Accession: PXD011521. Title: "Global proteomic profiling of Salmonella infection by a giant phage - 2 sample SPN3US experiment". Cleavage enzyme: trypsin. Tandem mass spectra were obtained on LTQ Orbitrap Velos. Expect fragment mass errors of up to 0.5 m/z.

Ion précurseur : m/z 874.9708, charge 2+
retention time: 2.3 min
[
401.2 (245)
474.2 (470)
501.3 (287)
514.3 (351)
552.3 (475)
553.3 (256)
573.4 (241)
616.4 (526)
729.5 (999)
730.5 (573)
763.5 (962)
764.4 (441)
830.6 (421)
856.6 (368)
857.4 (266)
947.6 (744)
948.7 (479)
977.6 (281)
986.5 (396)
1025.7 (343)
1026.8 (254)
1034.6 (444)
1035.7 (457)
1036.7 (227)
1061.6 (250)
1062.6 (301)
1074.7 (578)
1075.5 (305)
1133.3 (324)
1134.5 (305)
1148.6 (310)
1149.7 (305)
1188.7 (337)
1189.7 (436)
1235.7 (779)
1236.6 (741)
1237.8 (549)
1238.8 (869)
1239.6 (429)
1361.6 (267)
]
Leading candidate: TGIEISSNAIFDIQIK
Probability correct: 0.99
Competing matches: none in contention
PTMs: none
Chemical formula: C78H129N19O26
Theoretical neutral mass: 1747.9356 Da
Precursor error: -4.9 ppm
Explained intensity: 43%
Cleavages seen: 9 of 15
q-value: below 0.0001
Measured neutral mass: 1747.927 Da
Order not shown by the fragments: T1-E4, A9-I10, Q14-K16
Identified fragments:
- 401.2: b4
- 474.2: y8^2
- 501.3: y4
- 514.3: b5
- 573.4: a6
- 616.4: y5
- 763.5: y6
- 764.4: y6+i
- 947.6: y8
- 948.7: y8+i
- 986.5: b10
- 1061.6: y9
- 1148.6: y10
- 1235.7: y11
- 1236.6: y11+i
- 1361.6: b13